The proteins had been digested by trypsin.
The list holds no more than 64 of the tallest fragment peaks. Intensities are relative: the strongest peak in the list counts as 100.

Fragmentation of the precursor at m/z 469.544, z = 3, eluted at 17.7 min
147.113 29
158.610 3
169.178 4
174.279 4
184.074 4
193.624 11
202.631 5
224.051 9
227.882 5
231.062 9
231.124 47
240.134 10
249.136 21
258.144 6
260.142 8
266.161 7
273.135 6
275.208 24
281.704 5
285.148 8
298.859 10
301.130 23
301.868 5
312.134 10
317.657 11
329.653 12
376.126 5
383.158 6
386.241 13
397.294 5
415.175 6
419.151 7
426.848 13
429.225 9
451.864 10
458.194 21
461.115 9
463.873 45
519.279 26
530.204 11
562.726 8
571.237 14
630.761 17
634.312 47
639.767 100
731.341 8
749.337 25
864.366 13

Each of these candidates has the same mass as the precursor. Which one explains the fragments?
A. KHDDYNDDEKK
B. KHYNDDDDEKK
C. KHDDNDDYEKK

Answer B: KHYNDDDDEKK. Matches among the b and y ions: 11 for A, 15 for B and 7 for C.

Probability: 90%
Other possibilities: KHYDNDDDEKK (5%)
Peaks accounted for, taking the likeliest candidate: 147.11 [y1 +K], 275.21 [y2 +K], 202.63 [y3++ +E], 519.28 [y4 +D], 260.14 [y4++], 634.31 [y5 +D], 317.66 [y5++], 749.34 [y6 +D], 864.37 [y7 +D], 571.24 [y9++ +YN], 639.77 [y10++ +H], 426.85 [y10+++], 266.16 [b2 +KH], 429.23 [b3 +Y], 329.65 [b5++ +ND], 630.76 [b10++], 386.24 [y3-H2O], 193.62 [y3-H2O++], 562.73 [y9-NH3++], 249.14 [b2-NH3], 463.87 [prec-NH3+++], 231.06 [int. DD], 240.13 [int. EK-H2O], 258.14 [int. EK], 273.14 [int. HY-CO], 301.13 [int. HY], 415.18 [int. HYN], 461.12 [int. DDDD], 530.20 [int. HYND]